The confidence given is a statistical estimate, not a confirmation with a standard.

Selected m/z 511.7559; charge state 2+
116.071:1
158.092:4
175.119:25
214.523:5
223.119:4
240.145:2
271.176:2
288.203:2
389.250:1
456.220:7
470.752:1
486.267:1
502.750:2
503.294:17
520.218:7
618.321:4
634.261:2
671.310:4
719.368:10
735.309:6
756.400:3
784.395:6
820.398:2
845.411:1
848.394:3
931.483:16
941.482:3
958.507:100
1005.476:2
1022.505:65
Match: M[+15.9949]RTDNTIR - 99%
PTMs: oxidation on M1
Monoisotopic mass: 1021.4975 Da
Precursor error: -0.2 ppm
Share of listed intensity explained: 56%
Bonds covered: 6 of 7
Order taken from the database: M1-R2
Peak identities:
- y(1)-NH3, 158.09
- y(1), 175.12
- b(2)-CH4SO, 240.15
- y(2)-NH3, 271.18
- y(2), 288.20
- y(3), 389.25
- b(4)-CH4SO, 456.22
- y(4)-NH3, 486.27
- prec-H2O++, 502.75
- y(4), 503.29
- b(4), 520.22
- y(5), 618.32
- b(5), 634.26
- b(6)-CH4SO, 671.31
- y(6), 719.37
- b(6), 735.31
- b(7)-CH4SO, 784.40
- a(7), 820.40
- b(7), 848.39
- prec, 1022.51

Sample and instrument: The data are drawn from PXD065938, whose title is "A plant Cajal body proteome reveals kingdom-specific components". Sample: Nicotiana benthamiana. Recorded for this sample: material: leaf; extract: streptavidin-enriched biotinylated proteins; treatment: biotin labelling; method: Q Exactive HF, top7; pooled peak list. Proteolysis: trypsin. Peaks come from MaxQuant's processed lists, in which most multiply charged fragments are given as 1+.